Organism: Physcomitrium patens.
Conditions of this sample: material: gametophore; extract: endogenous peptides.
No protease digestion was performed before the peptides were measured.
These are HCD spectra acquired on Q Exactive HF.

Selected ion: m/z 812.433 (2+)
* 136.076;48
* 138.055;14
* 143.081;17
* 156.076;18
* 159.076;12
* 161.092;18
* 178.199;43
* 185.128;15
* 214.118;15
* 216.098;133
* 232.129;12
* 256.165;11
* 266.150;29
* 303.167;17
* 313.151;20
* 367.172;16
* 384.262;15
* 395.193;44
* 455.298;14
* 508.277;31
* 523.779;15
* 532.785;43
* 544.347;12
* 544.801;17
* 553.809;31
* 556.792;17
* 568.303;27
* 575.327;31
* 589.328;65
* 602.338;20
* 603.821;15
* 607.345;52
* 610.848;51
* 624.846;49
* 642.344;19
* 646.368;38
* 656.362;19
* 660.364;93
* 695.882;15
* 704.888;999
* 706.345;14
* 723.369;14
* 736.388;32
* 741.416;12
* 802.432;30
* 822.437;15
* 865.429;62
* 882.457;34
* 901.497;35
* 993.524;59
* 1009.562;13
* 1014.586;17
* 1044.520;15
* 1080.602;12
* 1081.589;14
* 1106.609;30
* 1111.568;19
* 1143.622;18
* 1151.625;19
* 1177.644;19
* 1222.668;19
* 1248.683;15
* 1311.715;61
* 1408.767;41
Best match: TNPPAELVEEKIAAAA (prob. 0.99)
Modifications: none | Calculated monoisotopic mass: 1622.8516 Da | Matched intensity: 62% | Bonds covered: 10 of 15 | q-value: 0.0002 | Protein: Glycine cleavage system P protein (LOC112278523, A0A2K1IAR7) | Position in protein: 1023-1038 | Organism: Physcomitrium patens | Precursor neutral mass: 1622.851 Da | Order not fixed by the main ion series: T1-N2, P4-A5, K11-I12
What each peak is: 143.081 y2-H2O | 161.092 y2 | 185.128 int(IA) | 214.118 y3-H2O | 216.098 b2 | 232.129 y3 | 256.165 int(IAA) | 266.150 int(PPA) | 303.167 y4 | 313.151 b3 | 384.262 int(KIAA) | 395.193 int(PPAE) | 508.277 int(PPAEL) | 544.347 y6 | 607.345 int(PPAELV) | 656.362 y13++ | 695.882 y14-H2O++ | 704.888 y14++ | 706.345 b7-NH3 | 723.369 b7 | 802.432 y8 | 822.437 b8 | 901.497 y9 | 1014.586 y10 | 1143.622 y11 | 1311.715 y13 | 1408.767 y14